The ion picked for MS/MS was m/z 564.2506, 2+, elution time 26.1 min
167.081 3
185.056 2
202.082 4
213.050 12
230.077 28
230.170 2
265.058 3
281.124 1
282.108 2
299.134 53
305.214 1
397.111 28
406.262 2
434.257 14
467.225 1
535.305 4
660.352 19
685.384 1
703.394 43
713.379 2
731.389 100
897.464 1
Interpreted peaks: y3 = 397.111 | b1 = 434.257 | b3 = 660.352 | b4 = 731.389 | y2-98 = 202.082 | y3-98 = 299.134 | y5-98 = 467.225 | b4-18 = 713.379 | b6-98 = 897.464 | a1 = 406.262 | a2 = 535.305 | a4 = 703.394 | int PS[+79.9663] = 265.058 | cleaved tag = 305.214
Potential peptides:
#1 [+304.2071]-EEPAPS[+79.9663]N: 0.99
Modified residues: a TMTpro tag on the N-terminus and phosphorylation on S6
Molecular formula: C38[13C]7H72N9[15N]2O20P
Calculated mass: 1126.4868 Da
Matched intensity: 84%
Bonds covered: 3 of 6

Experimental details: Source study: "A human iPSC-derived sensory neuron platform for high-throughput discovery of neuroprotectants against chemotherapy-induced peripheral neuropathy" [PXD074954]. Taxonomy: Homo sapiens. Cleavage enzyme: trypsin. Instrument: Orbitrap Ascend, HCD.